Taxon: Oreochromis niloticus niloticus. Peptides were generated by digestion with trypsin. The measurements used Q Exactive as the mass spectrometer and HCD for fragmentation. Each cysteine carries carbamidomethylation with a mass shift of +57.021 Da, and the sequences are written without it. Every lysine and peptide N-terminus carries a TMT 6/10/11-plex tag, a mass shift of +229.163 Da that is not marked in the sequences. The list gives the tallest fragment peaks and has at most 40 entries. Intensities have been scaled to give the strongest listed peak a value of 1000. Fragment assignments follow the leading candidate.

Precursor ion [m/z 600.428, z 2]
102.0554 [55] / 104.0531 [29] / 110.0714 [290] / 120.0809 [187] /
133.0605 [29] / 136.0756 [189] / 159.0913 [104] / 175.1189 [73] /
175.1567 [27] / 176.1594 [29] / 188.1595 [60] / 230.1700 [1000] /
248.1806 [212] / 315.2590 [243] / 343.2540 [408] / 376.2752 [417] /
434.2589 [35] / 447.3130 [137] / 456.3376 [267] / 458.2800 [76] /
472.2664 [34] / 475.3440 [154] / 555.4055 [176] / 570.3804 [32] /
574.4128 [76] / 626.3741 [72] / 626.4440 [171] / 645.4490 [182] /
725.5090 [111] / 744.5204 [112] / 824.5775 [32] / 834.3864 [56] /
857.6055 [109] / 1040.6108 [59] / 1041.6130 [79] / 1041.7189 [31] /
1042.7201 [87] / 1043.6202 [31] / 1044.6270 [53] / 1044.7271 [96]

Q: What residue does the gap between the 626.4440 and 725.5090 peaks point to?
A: Peak-to-peak difference 99.0650; matches valine (V), residue mass 99.0684.

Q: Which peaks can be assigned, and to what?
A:
- cleaved tag, 230.1700
- a1, 315.2590
- b1, 343.2540
- y1, 376.2752
- b2, 456.3376
- y2, 475.3440
- b3, 555.4055
- y3, 574.4128
- b4, 626.4440
- y4, 645.4490
- b5, 725.5090
- y5, 744.5204
- b6, 824.5775
- y6, 857.6055

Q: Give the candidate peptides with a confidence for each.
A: LLVAVVK
Certainty: 99%
Next best: none in contention

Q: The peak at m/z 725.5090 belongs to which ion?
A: m/z: 725.5090 | Ion: b5 | Description: the first 5 residues (LLVAV), charge 1+

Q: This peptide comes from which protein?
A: Annexin (ANXA3, A0A669DNW5), residues 269 to 275 (not unique: other genes encoding it, 1).

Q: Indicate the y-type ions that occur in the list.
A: y1, y2, y3, y4, y5 and y6.

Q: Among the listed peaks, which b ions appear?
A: b1, b2, b3, b4, b5 and b6.